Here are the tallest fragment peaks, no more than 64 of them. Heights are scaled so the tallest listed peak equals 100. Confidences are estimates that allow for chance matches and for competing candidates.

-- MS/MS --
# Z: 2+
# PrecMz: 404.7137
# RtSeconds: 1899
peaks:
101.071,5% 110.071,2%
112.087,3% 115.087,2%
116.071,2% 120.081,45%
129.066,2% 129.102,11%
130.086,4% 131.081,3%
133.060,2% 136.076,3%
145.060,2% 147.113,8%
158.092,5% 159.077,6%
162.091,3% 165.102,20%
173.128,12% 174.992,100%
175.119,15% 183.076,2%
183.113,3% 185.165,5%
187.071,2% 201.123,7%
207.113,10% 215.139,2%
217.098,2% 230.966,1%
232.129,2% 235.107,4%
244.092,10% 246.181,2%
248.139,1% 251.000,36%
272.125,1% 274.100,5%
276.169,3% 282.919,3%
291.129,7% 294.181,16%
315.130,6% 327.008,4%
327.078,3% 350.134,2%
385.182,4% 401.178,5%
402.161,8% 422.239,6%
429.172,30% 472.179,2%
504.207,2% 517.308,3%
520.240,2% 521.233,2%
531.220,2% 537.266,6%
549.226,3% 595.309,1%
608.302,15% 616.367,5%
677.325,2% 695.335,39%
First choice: ISADQFK
Reliability: confident
Chemical formula: C36H57N9O12
Calculated mass: 807.4127 Da
Mass error: +0.2 ppm
Bonds covered: 6 of 6
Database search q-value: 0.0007
Observed mass: 807.413 Da
Residues whose order the peaks leave open: none
Peak labels: 101.071 (imm Q), 120.081 (imm F), 129.102 (y1-H2O), 130.086 (y1-NH3), 147.113 (y1), 173.128 (a2), 183.113 (b2-H2O), 201.123 (b2), 276.169 (y2-H2O), 294.181 (y2), 315.130 (ADQ internal), 402.161 (SADQ internal), 422.239 (y3), 520.240 (y4-NH3), 537.266 (y4), 608.302 (y5), 677.325 (y6-H2O), 695.335 (y6)

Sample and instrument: The material is from Drosophila melanogaster. Cleaved with trypsin. Mass spectrometer: Q Exactive. Fragmentation method: HCD.